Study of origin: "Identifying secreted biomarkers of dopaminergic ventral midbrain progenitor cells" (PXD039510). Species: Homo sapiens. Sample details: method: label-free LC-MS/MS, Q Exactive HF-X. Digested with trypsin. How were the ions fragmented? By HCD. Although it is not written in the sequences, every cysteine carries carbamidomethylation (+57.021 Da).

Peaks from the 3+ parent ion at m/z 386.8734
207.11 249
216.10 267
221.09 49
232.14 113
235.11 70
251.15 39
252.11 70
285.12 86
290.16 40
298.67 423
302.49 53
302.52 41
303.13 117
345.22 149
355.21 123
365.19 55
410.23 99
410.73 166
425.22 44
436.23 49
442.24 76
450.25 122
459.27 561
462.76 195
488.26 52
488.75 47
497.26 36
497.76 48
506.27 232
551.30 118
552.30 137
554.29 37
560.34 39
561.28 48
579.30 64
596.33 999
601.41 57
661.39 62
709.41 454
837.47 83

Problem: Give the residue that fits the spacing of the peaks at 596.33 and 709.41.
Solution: Observed 113.08, residue mass 113.08, matched to leucine or isoleucine (L/I).

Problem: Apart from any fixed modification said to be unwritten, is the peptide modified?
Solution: No, there is none to report.

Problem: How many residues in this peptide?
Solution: It has 10 residues.

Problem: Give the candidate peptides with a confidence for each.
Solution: FSSQIHNLGR
Conf.: 99%
Next best: none close

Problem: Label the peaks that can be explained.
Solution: {"y(5)": 596.33, "y(4)": 459.27, "y(6)": 709.41, "y(5)++": 298.67, "int SQ": 216.10, "a(2)": 207.11, "y(9)++": 506.27, "y(8)++": 462.76, "y(7)-NH3++": 410.73, "y(3)": 345.22, "y(6)++": 355.21, "int SSQ": 303.13, "y(2)": 232.14, "int SSQ-H2O": 285.12, "y(7)": 837.47, "y(4)-NH3": 442.24, "b(2)": 235.11, "int HN": 252.11, "y(5)-NH3": 579.30, "int IHN": 365.19, "y(9)-NH3++": 497.76, "y(5)-NH3++": 290.16, "int IH": 251.15, "y(9)-H2O++": 497.26}

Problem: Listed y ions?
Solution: y2, y3, y4, y5, y6, y7, y8 and y9.